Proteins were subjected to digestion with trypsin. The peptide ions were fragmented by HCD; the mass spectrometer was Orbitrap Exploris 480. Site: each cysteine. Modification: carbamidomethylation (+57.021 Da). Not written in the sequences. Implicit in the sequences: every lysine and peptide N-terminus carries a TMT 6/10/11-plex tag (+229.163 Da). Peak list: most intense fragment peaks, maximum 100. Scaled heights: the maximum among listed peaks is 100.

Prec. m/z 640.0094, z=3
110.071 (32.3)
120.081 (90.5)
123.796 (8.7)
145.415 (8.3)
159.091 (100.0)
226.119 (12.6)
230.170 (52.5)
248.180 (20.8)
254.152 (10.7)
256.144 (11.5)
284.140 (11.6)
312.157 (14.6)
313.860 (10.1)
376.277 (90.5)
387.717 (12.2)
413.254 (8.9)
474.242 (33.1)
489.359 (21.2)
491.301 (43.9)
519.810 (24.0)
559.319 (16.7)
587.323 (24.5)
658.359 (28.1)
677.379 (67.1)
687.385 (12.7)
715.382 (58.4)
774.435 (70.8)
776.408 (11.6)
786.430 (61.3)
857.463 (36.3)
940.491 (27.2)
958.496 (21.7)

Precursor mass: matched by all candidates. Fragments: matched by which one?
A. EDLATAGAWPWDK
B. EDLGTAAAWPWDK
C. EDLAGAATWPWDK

Best fit: C
A count of matched b and y ions gives 9 for A, 8 for B and 12 for C.

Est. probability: 0.99
Fragment matches: W immonium = 159.09; y1+ = 376.28; y4+ = 774.44; y3+ = 677.38; b6+ = 786.43; b5+ = 715.38; tag ion = 230.17; y2+ = 491.30; b7+ = 857.46; b2+ = 474.24; b4+ = 658.36; b8-H2O+ = 940.49; b3+ = 587.32; b8+ = 958.50; a3+ = 559.32; a5+ = 687.39; y4++ = 387.72; int(WP) = 284.14; int(WP-CO) = 256.14